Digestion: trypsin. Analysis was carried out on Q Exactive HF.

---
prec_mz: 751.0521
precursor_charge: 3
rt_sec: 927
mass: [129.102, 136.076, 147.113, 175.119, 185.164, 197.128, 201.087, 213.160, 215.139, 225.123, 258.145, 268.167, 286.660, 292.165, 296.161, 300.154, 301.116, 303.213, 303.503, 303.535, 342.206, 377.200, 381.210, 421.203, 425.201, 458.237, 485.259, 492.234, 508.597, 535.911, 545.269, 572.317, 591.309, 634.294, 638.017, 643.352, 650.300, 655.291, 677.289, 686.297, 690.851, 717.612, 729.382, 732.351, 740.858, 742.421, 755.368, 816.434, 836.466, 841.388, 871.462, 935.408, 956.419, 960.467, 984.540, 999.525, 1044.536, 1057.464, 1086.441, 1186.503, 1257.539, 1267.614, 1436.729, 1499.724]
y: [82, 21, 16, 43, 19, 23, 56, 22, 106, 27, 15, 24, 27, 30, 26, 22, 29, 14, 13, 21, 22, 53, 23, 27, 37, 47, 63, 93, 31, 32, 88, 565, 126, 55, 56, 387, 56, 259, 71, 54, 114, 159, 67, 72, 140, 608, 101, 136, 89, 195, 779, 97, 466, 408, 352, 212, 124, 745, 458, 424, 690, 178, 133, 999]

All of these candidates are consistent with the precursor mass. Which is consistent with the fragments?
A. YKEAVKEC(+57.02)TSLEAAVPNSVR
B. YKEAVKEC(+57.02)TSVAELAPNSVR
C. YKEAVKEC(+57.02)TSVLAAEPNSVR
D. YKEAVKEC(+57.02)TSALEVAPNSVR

Answer D: YKEAVKEC(+57.02)TSALEVAPNSVR. Totals of matched b and y ions: 10 for A, 9 for B, 8 for C and 16 for D.

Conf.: 0.99
Ion assignments:
immonium Y: 136.08
y1: 175.12
VAP internal: 268.17
y5++: 286.66
b2: 292.17
b5++: 296.16
EAV internal: 300.15
b3: 421.20
y4-NH3: 458.24
y5: 572.32
b5: 591.31
b11++: 634.29
y6: 643.35
b12++: 690.85
y7: 742.42
b13++: 755.37
y8: 871.46
y9: 984.54
y19++: 1044.54
b11: 1267.61
Likely interfering peptide: ELAETDSVYDTEK/2 at m/z 750.34, with y1 147.11, y3 377.20, y5 655.29, y7 841.39, y8 956.42, y9 1057.46, y10 1186.50, y11 1257.54